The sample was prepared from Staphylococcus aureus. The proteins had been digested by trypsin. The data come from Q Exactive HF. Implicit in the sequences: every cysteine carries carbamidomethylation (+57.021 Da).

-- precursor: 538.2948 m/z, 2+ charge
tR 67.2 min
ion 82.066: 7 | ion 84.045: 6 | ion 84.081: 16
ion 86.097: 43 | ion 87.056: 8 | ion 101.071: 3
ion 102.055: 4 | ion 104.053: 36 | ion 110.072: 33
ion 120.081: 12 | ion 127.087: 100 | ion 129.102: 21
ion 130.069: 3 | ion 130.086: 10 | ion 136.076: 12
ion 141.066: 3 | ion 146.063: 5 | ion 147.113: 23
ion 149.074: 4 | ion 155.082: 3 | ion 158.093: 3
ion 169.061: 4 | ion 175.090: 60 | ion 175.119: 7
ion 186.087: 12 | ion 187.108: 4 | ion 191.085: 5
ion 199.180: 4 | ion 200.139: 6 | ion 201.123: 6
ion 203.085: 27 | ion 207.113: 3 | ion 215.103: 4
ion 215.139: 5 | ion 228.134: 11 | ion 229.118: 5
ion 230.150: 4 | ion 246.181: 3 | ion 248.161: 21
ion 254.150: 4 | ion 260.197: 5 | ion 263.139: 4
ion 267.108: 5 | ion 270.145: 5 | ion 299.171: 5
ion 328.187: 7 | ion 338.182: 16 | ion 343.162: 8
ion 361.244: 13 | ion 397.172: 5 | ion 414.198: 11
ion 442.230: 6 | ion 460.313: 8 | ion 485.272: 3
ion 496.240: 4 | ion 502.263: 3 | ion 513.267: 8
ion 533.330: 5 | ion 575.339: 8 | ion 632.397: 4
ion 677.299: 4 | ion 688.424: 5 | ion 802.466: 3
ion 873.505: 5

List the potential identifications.
AMANLDVITK (near certain, 99%)

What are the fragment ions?
84.081 immonium K-NH3 | 86.097 immonium L/I | 87.056 immonium N | 104.053 immonium M | 129.102 y1-H2O | 130.086 y1-NH3 | 147.113 y1 | 175.090 a2 | 203.085 b2 | 230.150 y2-H2O | 248.161 y2 | 299.171 internal ANL | 328.187 internal LDV | 343.162 internal NLD | 361.244 y3 | 414.198 internal ANLD | 442.230 internal NLDV | 460.313 y4 | 575.339 y5 | 688.424 y6 | 802.466 y7 | 873.505 y8

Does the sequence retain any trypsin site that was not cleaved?
There are none.